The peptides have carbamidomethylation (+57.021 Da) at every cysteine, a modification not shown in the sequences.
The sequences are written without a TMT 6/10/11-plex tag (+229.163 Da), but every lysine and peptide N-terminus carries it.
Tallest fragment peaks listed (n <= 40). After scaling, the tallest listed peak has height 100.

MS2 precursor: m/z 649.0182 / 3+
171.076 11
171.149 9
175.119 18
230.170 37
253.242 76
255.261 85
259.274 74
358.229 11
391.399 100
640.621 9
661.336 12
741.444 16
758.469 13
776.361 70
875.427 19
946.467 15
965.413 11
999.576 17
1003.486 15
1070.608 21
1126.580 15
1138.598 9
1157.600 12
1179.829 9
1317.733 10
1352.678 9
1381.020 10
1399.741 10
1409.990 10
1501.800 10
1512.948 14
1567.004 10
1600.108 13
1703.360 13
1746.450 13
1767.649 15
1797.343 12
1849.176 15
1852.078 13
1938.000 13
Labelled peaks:
175.119,y1 +R
758.469,y4 +PEK
999.576,y7 +GPS
1070.608,y8 +A
1399.741,y11 +DDV
358.229,b1 +Q
661.336,b4 +STD
776.361,b5 +D
875.427,b6 +V
946.467,b7 +A
1003.486,b8 +G
741.444,y4-NH3
230.170,intact tag
Candidates, best first:
1) QSTDDVAGPSPEKR: 99%
Modified residues: only the fixed ones
Elemental formula: C76[13C]8H139N21[15N]2O29
Theoretical neutral mass: 1944.0318 Da
Mass error: +0.5 ppm
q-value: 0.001
From protein: C2H2-type domain-containing protein (MGAL_10B092752, A0A8B6CPA9)
Location: 320-333
Species: Mytilus galloprovincialis
Precursor neutral mass: 1944.033 Da

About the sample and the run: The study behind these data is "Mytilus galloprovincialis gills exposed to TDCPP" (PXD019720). This one is from Mytilus galloprovincialis. Sample details: run type: fraction series; material: gills; mixed conditions: control, solvent control (acetone) and TDCPP 10 µg/L at 7 and 28 days; extract: high pH reversed-phase peptide fraction; fraction: fraction 2. The digest was prepared with trypsin. The experiment used LTQ Orbitrap Elite as its mass spectrometer.